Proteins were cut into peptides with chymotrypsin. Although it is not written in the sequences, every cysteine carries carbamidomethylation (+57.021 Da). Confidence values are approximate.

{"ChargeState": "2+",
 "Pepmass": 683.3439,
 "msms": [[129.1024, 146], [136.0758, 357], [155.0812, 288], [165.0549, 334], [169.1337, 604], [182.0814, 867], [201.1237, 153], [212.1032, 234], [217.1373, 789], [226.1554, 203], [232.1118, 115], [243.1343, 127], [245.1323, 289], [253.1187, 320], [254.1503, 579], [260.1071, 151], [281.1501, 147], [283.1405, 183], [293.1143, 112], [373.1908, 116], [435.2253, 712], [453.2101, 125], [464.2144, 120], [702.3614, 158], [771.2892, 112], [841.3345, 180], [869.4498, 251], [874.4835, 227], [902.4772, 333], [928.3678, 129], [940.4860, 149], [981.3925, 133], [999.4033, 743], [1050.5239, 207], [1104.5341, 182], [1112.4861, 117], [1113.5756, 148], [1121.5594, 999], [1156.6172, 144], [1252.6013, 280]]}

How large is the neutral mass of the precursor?
1364.673 Da, found by subtracting 1.00728 from the m/z and multiplying the difference by 2.

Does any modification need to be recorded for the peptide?
No reportable modification.

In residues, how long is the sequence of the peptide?
12 residues in total.

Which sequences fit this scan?
IMATERLSPNAY
Certainty: 99%

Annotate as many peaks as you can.
182.0814 (y(1)) | 253.1187 (y(2)) | 464.2144 (y(4)) | 1050.5239 (y(9)) | 1121.5594 (y(10)) | 1252.6013 (y(11)) | 245.1323 (b(2)) | 702.3614 (b(6)) | 902.4772 (b(8)) | 1113.5756 (b(10)) | 1104.5341 (y(10)-NH3) | 217.1373 (a(2)) | 874.4835 (a(8)) | 201.1237 (int. LS) | 212.1032 (int. PN) | 283.1405 (int. PNA) | 136.0758 (immonium Y)

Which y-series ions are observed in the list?
y1, y2, y4, y9, y10 and y11.

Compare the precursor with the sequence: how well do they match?
Calculated m/z 683.3452 implies an error of -1.9 ppm.